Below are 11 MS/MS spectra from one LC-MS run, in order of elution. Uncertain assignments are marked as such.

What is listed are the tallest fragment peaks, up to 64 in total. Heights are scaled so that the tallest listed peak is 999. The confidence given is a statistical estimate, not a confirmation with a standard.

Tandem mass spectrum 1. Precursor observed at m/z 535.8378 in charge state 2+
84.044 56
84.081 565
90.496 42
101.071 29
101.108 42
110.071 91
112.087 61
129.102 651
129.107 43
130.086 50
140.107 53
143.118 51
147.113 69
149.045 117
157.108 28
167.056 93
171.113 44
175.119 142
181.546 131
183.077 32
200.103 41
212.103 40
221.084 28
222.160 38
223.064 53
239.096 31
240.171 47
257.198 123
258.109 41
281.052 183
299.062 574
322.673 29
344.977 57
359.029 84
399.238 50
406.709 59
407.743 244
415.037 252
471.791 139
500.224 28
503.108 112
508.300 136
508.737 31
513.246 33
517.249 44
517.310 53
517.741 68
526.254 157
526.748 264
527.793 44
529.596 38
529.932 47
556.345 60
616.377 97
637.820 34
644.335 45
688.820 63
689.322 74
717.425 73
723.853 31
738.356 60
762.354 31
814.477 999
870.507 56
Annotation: 175.12: y(1) | 517.31: y(4) | 616.38: y(5) | 717.43: y(6) | 814.48: y(7) | 407.74: y(7)^2+ | 471.79: y(8)^2+ | 257.20: b(2) | 157.11: y(1)-H2O | 399.24: y(3)-NH3 | 240.17: b(2)-NH3 | 101.11: a(1) | 84.08: imm(K-NH3) | 112.09: imm(R-NH3)
Best match: KKPTVTK[Propionyl]GR
Estimated confidence: fairly high
Molecular formula: C47H87N15O13; Intensity explained: 37%; Measured neutral mass: 1069.661 Da

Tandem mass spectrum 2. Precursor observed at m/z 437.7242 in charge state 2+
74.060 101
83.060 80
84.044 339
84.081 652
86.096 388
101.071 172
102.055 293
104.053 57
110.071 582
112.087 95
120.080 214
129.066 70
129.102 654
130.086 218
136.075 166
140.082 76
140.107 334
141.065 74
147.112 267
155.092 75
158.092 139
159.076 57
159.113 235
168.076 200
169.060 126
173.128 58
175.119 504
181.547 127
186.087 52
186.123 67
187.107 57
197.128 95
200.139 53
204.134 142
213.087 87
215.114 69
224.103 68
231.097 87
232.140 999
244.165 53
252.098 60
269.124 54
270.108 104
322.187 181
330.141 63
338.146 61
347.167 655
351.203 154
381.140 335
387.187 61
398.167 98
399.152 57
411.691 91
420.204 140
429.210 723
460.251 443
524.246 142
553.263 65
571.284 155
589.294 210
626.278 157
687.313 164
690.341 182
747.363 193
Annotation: 147.11: y(1) | 204.13: y(2) | 351.20: y(3) | 553.26: y(5) | 322.19: b(2) | 524.25: b(4) | 129.10: y(1)-H2O | 130.09: y(1)-NH3 | 186.12: y(2)-H2O | 187.11: y(2)-NH3 | 429.21: precursor-NH3^2+ | 387.19: K[Propionyl]SD internal | 84.08: imm(K-NH3) | 110.07: imm(H) | 120.08: imm(F)
Best match: HK[Propionyl]SDFGK
Estimated confidence: low
Measured neutral mass: 873.434 Da

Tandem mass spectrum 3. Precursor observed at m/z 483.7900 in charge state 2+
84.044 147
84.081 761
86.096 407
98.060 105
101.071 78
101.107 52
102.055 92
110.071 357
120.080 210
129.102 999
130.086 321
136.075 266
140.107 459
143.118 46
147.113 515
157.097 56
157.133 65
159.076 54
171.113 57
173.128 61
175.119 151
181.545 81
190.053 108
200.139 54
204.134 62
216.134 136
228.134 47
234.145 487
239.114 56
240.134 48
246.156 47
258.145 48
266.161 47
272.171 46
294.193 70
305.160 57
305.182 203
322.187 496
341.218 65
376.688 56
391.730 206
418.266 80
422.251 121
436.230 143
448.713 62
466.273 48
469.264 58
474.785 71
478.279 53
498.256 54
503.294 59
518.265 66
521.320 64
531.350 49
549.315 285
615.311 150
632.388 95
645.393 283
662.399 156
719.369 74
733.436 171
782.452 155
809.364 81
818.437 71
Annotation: 147.11: y(1) | 234.15: y(2) | 305.18: y(3) | 418.27: y(4) | 531.35: y(5) | 645.39: y(6) | 782.45: y(7) | 391.73: y(7)^2+ | 322.19: b(2) | 436.23: b(3) | 549.32: b(4) | 662.40: b(5) | 733.44: b(6) | 129.10: y(1)-H2O | 130.09: y(1)-NH3 | 216.13: y(2)-H2O | 305.16: b(2)-NH3 | 157.13: a(1) | 294.19: a(2) | 521.32: a(4) | 474.79: precursor-H2O^2+ | 159.08: AS internal | 200.14: NL-CO internal | 228.13: NL internal | 341.22: NLL internal | 478.28: HNLL internal | 84.08: imm(K-NH3) | 86.10: imm(L/I) | 101.11: imm(K) | 110.07: imm(H)
Best match: K[Propionyl]HNLLASK
Estimated confidence: medium
Lower-ranked matches: [Propionyl]-KHNLLASK, very low
Measured neutral mass: 965.565 Da

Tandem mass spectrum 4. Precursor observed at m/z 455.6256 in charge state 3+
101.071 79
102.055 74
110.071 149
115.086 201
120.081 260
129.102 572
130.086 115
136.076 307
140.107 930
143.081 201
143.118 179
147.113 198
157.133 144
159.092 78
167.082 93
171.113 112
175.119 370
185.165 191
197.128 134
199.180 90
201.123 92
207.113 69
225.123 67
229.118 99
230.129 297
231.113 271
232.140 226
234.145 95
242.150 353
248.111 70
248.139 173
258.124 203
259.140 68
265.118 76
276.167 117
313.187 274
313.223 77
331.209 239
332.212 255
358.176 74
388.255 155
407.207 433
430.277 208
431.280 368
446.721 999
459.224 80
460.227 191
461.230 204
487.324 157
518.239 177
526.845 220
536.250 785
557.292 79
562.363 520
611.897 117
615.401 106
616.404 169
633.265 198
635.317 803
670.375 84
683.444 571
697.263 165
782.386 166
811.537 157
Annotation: 147.11: y(1) | 388.26: y(3) | 487.32: y(4) | 683.44: y(6) | 811.54: y(7) | 526.85: y(9)^2+ | 562.36: y(10)^2+ | 611.90: y(11)^2+ | 143.08: b(2) | 242.15: b(3) | 313.19: b(4) | 129.10: y(1)-H2O | 130.09: y(1)-NH3 | 313.22: y(2)-H2O | 115.09: a(2)
Best match: AAVAGK[Propionyl]KPVVGK[Propionyl]K
Estimated confidence: medium
Measured neutral mass: 1363.855 Da

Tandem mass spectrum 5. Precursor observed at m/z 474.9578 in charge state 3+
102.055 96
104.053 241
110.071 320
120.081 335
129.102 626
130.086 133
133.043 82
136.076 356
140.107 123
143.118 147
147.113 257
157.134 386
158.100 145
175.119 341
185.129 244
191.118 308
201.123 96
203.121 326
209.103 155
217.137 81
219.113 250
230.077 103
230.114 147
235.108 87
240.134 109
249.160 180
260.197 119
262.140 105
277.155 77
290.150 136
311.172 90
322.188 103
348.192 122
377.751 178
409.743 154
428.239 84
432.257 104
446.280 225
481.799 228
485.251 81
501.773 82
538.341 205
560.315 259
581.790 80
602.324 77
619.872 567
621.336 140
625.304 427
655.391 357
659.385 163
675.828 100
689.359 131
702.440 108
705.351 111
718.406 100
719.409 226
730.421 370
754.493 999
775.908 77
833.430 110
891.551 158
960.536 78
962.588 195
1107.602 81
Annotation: 175.12: y(1) | 754.49: y(6) | 377.75: y(6)^2+ | 891.55: y(7) | 446.28: y(7)^2+ | 962.59: y(8) | 481.80: y(8)^2+ | 538.34: y(9)^2+ | 619.87: y(10)^2+ | 655.39: y(11)^2+ | 185.13: b(2) | 348.19: b(3) | 157.13: a(2) | 322.19: IAH internal | 485.25: YIAH internal | 110.07: imm(H) | 136.08: imm(Y)
Best match: LAYIAHPKLGK[Propionyl]R
Estimated confidence: low
Lower-ranked matches: LAYIAHPK[Propionyl]LGKR, low
Measured neutral mass: 1421.852 Da

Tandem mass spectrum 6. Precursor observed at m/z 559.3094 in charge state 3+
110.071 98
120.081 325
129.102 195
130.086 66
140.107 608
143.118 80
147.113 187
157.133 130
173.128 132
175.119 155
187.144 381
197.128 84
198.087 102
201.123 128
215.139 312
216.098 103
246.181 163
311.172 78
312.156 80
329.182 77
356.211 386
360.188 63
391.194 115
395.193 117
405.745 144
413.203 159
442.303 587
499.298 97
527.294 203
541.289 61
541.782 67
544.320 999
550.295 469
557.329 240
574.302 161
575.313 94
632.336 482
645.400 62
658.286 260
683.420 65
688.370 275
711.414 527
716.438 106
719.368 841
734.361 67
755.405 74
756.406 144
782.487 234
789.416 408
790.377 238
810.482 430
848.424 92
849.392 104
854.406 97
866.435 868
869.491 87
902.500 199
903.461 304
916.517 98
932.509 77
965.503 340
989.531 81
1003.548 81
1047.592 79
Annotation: 175.12: y(1) | 391.19: y(3) | 575.31: y(4) | 632.34: y(5) | 719.37: y(6) | 360.19: y(6)^2+ | 866.44: y(7) | 965.50: y(8) | 527.29: b(5) | 711.41: b(6) | 356.21: b(6)^2+ | 810.48: b(7) | 405.75: b(7)^2+ | 848.42: y(7)-H2O | 499.30: a(5) | 683.42: a(6) | 782.49: a(7) | 311.17: SGK[Propionyl]-H2O internal | 329.18: SGK[Propionyl] internal | 120.08: imm(F)
Best match: RPSSVK[Propionyl]VFSGK[Propionyl]SER
Estimated confidence: fairly high
Molecular formula: C73H122N22O23; Intensity explained: 40%; Measured neutral mass: 1674.906 Da

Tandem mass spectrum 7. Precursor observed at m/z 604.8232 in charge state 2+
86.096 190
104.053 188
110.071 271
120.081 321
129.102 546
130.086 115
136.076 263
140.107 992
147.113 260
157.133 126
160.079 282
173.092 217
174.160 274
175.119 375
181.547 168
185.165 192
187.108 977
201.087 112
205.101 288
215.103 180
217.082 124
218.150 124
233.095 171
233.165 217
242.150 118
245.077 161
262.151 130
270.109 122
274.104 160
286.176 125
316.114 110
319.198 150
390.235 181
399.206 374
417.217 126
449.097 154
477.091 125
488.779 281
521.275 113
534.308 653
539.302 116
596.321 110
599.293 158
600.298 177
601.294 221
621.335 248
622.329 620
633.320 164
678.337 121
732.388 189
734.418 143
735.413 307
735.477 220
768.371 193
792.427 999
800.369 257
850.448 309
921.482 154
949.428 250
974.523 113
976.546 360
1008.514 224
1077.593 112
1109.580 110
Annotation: 147.11: y(1) | 218.15: y(2) | 319.20: y(3) | 390.24: y(4) | 521.28: y(5) | 622.33: y(6) | 735.41: y(7) | 792.43: y(8) | 976.55: y(9) | 488.78: y(9)^2+ | 1077.59: y(10) | 539.30: y(10)^2+ | 233.10: b(2) | 417.22: b(3) | 129.10: y(1)-H2O | 130.09: y(1)-NH3 | 399.21: b(3)-H2O | 205.10: a(2) | 86.10: imm(L/I) | 104.05: imm(M)
Best match: MTK[Propionyl]GITMATAK
Estimated confidence: fairly high
Molecular formula: C51H93N13O16S2; Intensity explained: 35%; Measured neutral mass: 1207.632 Da

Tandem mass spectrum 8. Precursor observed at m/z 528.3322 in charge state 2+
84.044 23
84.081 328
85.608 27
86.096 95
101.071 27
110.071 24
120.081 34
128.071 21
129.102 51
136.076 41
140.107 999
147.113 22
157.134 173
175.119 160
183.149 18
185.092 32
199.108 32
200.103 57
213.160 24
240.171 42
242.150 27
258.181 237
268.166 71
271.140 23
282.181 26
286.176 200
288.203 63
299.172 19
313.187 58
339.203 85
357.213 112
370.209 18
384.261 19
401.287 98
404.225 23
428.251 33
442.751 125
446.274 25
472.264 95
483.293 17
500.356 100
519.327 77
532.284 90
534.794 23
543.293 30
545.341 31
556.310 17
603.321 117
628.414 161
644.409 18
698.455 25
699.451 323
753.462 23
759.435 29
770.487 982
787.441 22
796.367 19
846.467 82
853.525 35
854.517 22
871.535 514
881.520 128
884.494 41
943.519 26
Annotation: 175.12: y(1) | 288.20: y(2) | 401.29: y(3) | 500.36: y(4) | 628.41: y(5) | 699.45: y(6) | 770.49: y(7) | 871.54: y(8) | 286.18: b(2) | 357.21: b(3) | 428.25: b(4) | 556.31: b(5) | 384.26: y(3)-NH3 | 753.46: y(7)-NH3 | 853.53: y(8)-H2O | 854.52: y(8)-NH3 | 268.17: b(2)-H2O | 339.20: b(3)-H2O | 157.13: a(1) | 258.18: a(2) | 519.33: precursor-H2O^2+ | 200.10: AQ internal | 213.16: VL internal | 271.14: AAQ internal | 299.17: AQV internal | 370.21: AAQV internal | 84.04: imm(Q-NH3) | 86.10: imm(L/I) | 101.07: imm(Q)
Best match: K[Propionyl]TAAQVLIR
Estimated confidence: fairly high
Molecular formula: C47H86N14O13; Intensity explained: 58%; Measured neutral mass: 1054.650 Da

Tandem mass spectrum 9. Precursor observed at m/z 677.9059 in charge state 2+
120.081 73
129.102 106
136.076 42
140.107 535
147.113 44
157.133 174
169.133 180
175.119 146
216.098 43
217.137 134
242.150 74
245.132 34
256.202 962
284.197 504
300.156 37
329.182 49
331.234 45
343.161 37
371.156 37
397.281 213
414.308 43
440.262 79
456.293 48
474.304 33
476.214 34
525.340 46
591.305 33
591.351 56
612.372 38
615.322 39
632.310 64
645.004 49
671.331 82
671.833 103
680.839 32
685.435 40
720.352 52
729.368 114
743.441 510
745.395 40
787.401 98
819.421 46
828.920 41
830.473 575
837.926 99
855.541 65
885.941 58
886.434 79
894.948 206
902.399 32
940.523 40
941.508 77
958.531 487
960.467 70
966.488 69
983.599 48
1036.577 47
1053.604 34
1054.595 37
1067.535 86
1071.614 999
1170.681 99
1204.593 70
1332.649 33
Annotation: 175.12: y(1) | 474.30: y(4) | 743.44: y(7) | 830.47: y(8) | 958.53: y(9) | 1071.61: y(10) | 1170.68: y(11) | 284.20: b(2) | 397.28: b(3) | 525.34: b(4) | 612.37: b(5) | 456.29: y(4)-H2O | 940.52: y(9)-H2O | 941.51: y(9)-NH3 | 1053.60: y(10)-H2O | 1054.60: y(10)-NH3 | 157.13: a(1) | 256.20: a(2) | 216.10: QS internal | 242.15: LQ internal | 329.18: LQS internal
Best match: K[Propionyl]VLQSPATTVVR
Estimated confidence: fairly high
Molecular formula: C60H107N17O18; Intensity explained: 61%; Measured neutral mass: 1353.797 Da

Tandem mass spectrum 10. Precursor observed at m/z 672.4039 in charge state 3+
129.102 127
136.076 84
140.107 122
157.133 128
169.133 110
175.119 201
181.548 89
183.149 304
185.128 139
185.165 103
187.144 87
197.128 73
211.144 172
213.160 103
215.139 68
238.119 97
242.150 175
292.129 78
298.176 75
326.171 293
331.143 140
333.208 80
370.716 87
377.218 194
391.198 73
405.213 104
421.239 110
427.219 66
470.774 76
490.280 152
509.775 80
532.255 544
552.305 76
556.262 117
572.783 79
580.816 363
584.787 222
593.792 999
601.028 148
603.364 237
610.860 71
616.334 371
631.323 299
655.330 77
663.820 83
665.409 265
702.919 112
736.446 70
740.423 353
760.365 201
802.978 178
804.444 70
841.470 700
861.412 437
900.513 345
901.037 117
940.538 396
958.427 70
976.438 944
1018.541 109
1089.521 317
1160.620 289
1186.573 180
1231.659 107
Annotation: 175.12: y(1) | 665.41: y(6) | 333.21: y(6)^2+ | 736.45: y(7) | 610.86: y(11)^2+ | 702.92: y(12)^2+ | 802.98: y(14)^2+ | 901.04: y(16)^2+ | 601.03: y(16)^3+ | 215.14: b(2) | 197.13: b(2)-H2O | 187.14: a(2)
Best match: ITPVTVK[Propionyl]AQTK[Propionyl]APPKPAR
Estimated confidence: low
Measured neutral mass: 2014.190 Da

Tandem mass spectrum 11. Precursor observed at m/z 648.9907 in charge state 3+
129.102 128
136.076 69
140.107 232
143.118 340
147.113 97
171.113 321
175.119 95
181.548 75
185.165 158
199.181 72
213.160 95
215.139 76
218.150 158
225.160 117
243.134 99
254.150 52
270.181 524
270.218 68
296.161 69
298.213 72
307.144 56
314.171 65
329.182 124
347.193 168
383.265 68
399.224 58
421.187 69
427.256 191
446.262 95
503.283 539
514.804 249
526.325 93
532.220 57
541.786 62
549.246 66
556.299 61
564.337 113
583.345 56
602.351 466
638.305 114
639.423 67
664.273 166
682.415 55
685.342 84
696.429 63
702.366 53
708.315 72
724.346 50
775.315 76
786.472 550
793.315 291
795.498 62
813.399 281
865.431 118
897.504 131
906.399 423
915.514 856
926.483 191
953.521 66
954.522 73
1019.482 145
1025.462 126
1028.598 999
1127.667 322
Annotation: 147.11: y(1) | 307.14: y(2) | 421.19: y(3) | 549.25: y(4) | 664.27: y(5) | 793.32: y(6) | 906.40: y(7) | 1019.48: y(8) | 298.21: b(2) | 427.26: b(3) | 556.30: b(4) | 685.34: b(5) | 813.40: b(6) | 926.48: b(7) | 129.10: y(1)-H2O | 532.22: y(4)-NH3 | 270.22: a(2)
Best match: K[Propionyl]LEEEQIILEDQNC[Carbamidomethyl]K
Estimated confidence: fairly high
Molecular formula: C82H137N21O31S; Intensity explained: 22%; Measured neutral mass: 1943.950 Da

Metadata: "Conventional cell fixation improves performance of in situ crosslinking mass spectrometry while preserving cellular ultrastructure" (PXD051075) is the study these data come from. Species listed for the study: Escherichia coli and Homo sapiens. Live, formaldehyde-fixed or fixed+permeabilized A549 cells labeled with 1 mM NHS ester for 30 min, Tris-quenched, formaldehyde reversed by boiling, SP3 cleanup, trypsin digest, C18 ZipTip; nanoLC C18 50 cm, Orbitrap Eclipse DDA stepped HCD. The sample: strain: A549; material: cells; treatment: 4% formaldehyde fixation; dose: 1 mM labeling reagent; time: 30 min labeling; medium: Ham's F-12K with 10% FBS. For digestion, trypsin was used. The instrument in this experiment was Orbitrap Eclipse; ions were fragmented by HCD.